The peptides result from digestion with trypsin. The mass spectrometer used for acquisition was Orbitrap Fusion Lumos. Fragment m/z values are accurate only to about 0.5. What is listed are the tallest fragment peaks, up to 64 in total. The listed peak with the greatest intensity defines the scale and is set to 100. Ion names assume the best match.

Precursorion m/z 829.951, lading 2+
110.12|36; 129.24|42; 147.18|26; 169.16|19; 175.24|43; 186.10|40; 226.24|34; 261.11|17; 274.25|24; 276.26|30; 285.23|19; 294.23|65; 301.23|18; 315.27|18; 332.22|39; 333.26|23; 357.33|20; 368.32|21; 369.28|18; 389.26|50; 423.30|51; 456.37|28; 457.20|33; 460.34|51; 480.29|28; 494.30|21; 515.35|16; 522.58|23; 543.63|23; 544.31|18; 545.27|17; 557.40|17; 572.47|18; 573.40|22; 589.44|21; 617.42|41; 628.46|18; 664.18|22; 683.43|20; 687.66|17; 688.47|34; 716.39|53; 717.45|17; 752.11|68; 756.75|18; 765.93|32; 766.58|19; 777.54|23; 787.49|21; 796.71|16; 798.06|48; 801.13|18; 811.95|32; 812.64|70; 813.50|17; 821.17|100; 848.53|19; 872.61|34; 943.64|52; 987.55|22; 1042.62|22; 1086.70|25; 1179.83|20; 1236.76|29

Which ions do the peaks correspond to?
147.18 y1, 332.22 y2, 389.26 y3, 460.34 y4, 573.40 y5, 872.61 y8, 943.64 y9, 1042.62 y10, 1179.83 y11, 1236.76 y12, 683.43 y13++, 752.11 y14++, 294.23 b3, 423.30 b4, 480.29 b5, 617.42 b6, 716.39 b7, 787.49 b8, 987.55 b10, 494.30 b10++, 1086.70 b11, 315.27 y2-NH3, 276.26 b3-H2O, 129.24 a2 or y1-H2O, 821.17 prec-H2O++, 110.12 imm H, 717.45 b7 isotope

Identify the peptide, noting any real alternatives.
GVHEGHVAAEVIAGK[Carbamidomethyl]K, 0.90

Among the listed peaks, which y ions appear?
y1, y2, y3, y4, y5, y8, y9, y10, y11, y12, y13 and y14.

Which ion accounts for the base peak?
The annotation at m/z 821.17 is prec-H2O++, which stands for the whole peptide after loss of water.

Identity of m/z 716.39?
The m/z 716.39 peak is b7, meaning the first 7 residues (GVHEGHV), charge 1+.

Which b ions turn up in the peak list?
b3, b4, b5, b6, b7, b8, b10 and b11.